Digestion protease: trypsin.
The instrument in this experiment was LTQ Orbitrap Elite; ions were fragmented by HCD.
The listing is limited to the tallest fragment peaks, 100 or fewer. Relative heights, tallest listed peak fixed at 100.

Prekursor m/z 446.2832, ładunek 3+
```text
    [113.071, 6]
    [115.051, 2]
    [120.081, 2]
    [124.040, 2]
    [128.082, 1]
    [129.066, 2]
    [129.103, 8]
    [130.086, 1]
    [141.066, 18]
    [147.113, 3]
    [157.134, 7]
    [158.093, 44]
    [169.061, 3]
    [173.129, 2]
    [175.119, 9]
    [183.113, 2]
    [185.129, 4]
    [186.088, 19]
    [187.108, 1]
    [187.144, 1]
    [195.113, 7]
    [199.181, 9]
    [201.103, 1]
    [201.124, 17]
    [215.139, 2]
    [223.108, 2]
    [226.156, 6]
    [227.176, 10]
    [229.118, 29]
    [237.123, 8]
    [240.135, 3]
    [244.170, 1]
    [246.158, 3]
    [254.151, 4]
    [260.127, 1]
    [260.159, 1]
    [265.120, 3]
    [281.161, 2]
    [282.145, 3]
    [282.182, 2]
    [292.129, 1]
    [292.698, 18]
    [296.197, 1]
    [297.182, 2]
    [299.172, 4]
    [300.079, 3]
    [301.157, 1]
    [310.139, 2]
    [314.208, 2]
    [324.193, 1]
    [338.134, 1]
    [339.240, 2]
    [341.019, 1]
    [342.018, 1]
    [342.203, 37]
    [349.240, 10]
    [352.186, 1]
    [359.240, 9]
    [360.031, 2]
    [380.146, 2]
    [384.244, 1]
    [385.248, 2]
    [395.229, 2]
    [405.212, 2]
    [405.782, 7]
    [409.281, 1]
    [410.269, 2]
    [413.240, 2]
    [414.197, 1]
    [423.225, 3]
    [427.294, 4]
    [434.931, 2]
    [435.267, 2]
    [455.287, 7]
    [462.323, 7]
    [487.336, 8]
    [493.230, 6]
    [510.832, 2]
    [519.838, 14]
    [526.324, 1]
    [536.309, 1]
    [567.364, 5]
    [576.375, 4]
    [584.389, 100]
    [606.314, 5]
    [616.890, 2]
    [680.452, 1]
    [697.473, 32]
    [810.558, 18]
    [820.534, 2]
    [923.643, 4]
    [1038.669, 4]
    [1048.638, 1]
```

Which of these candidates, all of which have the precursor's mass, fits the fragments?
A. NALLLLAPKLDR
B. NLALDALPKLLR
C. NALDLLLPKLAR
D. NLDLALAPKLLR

C, peptide NALDLLLPKLAR.

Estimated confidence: 99%
Ion assignments: y5+ (584.389), a2+ (158.093), int(LDL) (342.203), y6+ (697.473), int(LD) (229.118), b2+ (186.088), y5++ (292.698), y7+ (810.558), int(LD-CO) (201.124), y9++ (519.838), y6++ (349.240), int(LL) (227.176), int(LL-CO) (199.181), y3+ (359.240), y1+ (175.119), y4+ (487.336), int(LDLL) (455.287), y8++ (462.323), y7++ (405.782), int(AL-CO) (157.134), int(PK) (226.156), y5-NH3+ (567.364), y9+ (1038.669), int(AL) (185.129), y8+ (923.643), b3+ (299.172), y10++ (576.375), y2+ (246.158), b3-NH3+ (282.145), b2-NH3+ (169.061), int(LPK) (339.240), int(ALDL) (413.240), b3-H2O+ (281.161), y9-H2O++ (510.832), b4+ (414.197), y4++ (244.170), y6-NH3+ (680.452)